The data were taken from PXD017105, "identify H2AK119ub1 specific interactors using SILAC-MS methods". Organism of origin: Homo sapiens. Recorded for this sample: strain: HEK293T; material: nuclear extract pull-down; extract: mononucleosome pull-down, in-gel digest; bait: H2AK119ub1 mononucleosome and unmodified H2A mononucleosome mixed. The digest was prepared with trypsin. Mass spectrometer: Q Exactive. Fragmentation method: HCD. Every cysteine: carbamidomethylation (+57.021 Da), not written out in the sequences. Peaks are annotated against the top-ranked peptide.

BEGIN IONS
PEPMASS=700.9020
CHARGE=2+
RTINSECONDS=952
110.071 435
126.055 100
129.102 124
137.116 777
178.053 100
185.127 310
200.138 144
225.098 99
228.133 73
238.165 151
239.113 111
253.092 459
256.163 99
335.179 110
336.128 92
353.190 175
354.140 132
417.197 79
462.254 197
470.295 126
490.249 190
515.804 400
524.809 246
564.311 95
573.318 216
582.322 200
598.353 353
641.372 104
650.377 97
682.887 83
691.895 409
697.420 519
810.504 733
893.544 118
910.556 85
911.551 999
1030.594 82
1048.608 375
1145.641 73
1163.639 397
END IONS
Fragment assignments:
185.127 → y1 +R[Label:13C(6)15N(4)]
256.163 → y2 +A
470.295 → y4 +TI
598.353 → y5 +Q
697.420 → y6 +V
810.504 → y7 +L
911.551 → y8 +T
1048.608 → y9 +H
524.809 → y9^2+
1163.639 → y10 +D
582.322 → y10^2+
650.377 → y11^2+ +K[Label:13C(6)15N(2)]
238.165 → b2 +TK[Label:13C(6)15N(2)]
353.190 → b3 +D
490.249 → b4 +H
1145.641 → b10
573.318 → b10^2+
893.544 → y8-H2O
1030.594 → y9-H2O
515.804 → y9-H2O^2+
641.372 → y11-H2O^2+
335.179 → b3-H2O
462.254 → a4
691.895 → p-H2O^2+
200.138 → internal VQ-CO
225.098 → internal DH-CO
228.133 → internal VQ
239.113 → internal HT
253.092 → internal DH
336.128 → internal DHT-H2O
354.140 → internal DHT
110.071 → H immonium
Sequences that fit:
1) TK[Label:13C(6)15N(2)]DHTLVQTIAR[Label:13C(6)15N(4)] | near certain
Mods: a heavy SILAC label on K2 and a heavy SILAC label on R12
Chemical formula: C47[13C]12H103N13[15N]6O19
Precursor error: -0.6 ppm
Bonds covered: 10 of 11
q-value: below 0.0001
Source protein: Ribosomal RNA processing protein 1 homolog B (RRP1B, Q14684)
Position in protein: 203-214
Measured neutral mass: 1399.789 Da